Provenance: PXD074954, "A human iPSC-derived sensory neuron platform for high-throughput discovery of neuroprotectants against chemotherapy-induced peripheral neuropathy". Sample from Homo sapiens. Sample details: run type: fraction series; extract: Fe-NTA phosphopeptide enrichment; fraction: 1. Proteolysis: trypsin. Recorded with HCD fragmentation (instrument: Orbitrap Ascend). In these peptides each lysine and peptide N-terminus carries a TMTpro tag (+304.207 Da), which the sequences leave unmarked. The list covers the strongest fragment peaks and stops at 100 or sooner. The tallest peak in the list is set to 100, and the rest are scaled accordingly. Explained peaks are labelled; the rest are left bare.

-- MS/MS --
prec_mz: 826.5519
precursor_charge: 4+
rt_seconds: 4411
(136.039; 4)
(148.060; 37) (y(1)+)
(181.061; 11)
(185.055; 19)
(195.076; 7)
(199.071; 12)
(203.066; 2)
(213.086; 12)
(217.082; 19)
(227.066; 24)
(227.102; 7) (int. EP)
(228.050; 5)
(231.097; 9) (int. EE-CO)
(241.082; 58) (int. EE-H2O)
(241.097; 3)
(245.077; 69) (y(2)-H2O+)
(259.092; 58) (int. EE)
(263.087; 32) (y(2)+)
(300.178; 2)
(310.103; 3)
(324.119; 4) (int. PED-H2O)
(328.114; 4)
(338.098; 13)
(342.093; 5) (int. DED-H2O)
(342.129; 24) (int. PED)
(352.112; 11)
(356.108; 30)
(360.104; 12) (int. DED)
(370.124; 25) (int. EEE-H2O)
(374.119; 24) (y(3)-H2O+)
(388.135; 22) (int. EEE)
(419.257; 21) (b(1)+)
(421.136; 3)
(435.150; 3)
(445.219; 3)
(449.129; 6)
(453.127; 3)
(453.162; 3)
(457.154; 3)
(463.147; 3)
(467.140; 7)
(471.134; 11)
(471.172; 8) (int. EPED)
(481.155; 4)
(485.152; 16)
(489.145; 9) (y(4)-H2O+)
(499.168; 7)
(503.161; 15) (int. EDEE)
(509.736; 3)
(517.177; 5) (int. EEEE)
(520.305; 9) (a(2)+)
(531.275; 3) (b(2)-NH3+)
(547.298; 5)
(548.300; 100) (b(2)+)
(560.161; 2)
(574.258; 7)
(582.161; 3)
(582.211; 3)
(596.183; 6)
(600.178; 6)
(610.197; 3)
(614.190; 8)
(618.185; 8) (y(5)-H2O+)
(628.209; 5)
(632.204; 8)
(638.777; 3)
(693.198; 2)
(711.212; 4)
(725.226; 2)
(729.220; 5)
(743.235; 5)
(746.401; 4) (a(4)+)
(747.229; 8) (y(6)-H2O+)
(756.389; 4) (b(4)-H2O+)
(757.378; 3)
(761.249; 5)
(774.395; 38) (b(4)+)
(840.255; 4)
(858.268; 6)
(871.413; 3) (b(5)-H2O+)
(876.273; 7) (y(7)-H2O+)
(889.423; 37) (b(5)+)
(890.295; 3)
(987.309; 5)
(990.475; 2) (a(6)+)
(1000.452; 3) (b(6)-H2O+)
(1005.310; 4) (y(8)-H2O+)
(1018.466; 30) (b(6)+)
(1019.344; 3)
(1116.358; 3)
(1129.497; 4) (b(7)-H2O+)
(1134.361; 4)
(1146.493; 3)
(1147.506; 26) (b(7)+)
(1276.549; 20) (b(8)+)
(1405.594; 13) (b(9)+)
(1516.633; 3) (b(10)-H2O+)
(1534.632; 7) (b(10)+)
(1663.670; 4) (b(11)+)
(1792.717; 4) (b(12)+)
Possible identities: {"NEPEDEEEEEEEEDEDEEEEDEDE": "99%"}
Formula: C122[13C]7H184N26[15N]2O73
Precursor mass error: +1.9 ppm
Protein match: High mobility group protein B2 (HMGB2, P26583)
Protein positions: 185-208
Taxon: Homo sapiens
Termini: one end was not made by the enzyme
Order not fixed by the main ion series: P3-E4, E13-E22